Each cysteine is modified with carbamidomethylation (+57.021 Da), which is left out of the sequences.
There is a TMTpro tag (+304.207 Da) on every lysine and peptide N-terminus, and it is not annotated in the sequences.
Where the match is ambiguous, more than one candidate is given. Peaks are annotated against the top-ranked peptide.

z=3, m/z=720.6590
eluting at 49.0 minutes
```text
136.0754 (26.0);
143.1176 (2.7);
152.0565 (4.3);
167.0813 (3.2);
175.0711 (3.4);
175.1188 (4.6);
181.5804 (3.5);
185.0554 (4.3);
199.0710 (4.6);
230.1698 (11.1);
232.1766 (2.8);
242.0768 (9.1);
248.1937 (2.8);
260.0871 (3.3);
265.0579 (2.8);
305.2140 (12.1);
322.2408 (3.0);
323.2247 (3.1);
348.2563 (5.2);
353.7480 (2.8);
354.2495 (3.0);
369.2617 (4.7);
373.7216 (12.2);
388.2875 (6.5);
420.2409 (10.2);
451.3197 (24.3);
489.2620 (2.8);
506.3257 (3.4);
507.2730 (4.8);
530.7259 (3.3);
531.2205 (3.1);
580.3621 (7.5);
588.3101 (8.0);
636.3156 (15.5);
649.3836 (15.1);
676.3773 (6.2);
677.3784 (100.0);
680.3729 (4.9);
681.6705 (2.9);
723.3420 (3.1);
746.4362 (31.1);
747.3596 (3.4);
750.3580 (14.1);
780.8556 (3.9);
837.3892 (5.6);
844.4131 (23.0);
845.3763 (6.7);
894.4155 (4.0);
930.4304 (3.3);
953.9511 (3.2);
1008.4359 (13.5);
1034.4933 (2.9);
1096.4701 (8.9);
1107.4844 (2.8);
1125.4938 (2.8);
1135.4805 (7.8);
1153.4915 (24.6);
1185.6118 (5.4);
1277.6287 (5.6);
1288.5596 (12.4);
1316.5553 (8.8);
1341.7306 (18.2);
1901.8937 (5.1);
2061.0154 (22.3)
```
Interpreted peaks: 451.3197: y1; 580.3621: y2; 747.3596: y3; 844.4131: y4; 420.2409: b1; 507.2730: b2; 636.3156: b3; 750.3580: b4; 837.3892: b5; 894.4155: b6; 1096.4701: b8; 1153.4915: b9; 1316.5553: b10; 649.3836: y3-H3PO4; 746.4362: y4-H3PO4; 373.7216: y4-H3PO4^2; 489.2620: b2-H2O; 1135.4805: b9-H2O; 1125.4938: a9; 1288.5596: a10; 242.0768: SGD-H2O internal; 260.0871: SGD internal; 265.0579: PS[Phospho] internal; 136.0754: imm. Y; 305.2140: tag ion
Putative IDs:
  DSENSGDSGYPS[Phospho]EK - confident
Modifications: phosphorylation on S12
Chemical formula: C74[13C]14H137N18[15N]4O38P
Theoretical neutral mass: 2158.9553 Da
Error: -0.1 ppm
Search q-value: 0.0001
Source protein: Eukaryotic elongation factor 2 kinase (Eef2k, O08796)
Protein's organism: Mus musculus
Measured neutral mass: 2158.955 Da
Order taken from the database: D7-S8

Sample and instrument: Biological source: Mus musculus. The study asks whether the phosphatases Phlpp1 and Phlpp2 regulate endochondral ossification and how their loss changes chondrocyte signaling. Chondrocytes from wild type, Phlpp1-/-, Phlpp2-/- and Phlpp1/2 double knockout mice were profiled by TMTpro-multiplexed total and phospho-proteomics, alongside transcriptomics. Experimental condition: material: chondrocytes; extract: phosphopeptide enriched (Fe-NTA); fraction: 05. Enzymatic digestion was performed using trypsin. Analysis was carried out on Orbitrap Fusion Lumos.